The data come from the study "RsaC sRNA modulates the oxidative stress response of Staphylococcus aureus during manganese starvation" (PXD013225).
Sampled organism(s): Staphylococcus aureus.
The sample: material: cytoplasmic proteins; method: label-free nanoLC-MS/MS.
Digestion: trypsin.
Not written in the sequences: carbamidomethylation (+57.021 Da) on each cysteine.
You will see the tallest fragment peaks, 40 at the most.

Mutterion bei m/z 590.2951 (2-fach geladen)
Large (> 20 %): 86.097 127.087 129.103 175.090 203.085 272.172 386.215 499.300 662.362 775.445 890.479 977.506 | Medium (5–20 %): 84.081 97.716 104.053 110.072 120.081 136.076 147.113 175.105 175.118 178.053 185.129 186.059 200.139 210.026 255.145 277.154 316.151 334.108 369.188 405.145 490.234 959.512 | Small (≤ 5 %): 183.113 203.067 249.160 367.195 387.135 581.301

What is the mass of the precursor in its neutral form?
1178.576 Da, i.e. (m/z − 1.00728) × 2.

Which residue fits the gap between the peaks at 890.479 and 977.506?
With a residue mass of 87.032, serine (S) matches the gap of 87.027.

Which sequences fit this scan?
AMSDLYLNPR (99%)

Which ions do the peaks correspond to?
175.090 a(2), 977.506 y(8), 662.362 y(5), 499.300 y(4), 775.445 y(6), 203.085 b(2), 86.097 Imm-L/I, 272.172 y(2), 386.215 y(3), 890.479 y(7), 104.053 Imm-M, 136.076 Imm-Y, 175.118 y(1), 255.145 y(2)-NH3, 369.188 y(3)-NH3, 316.151 int(SDL), 405.145 b(4), 334.108 int(MSD), 277.154 int(LY), 249.160 int(LY-CO), 203.067 int(SD), 387.135 b(4)-H2O

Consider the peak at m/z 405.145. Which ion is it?
mz=405.145; ion=b(4); description=the first 4 residues (AMSD), charge 1+

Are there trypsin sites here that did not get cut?
Zero.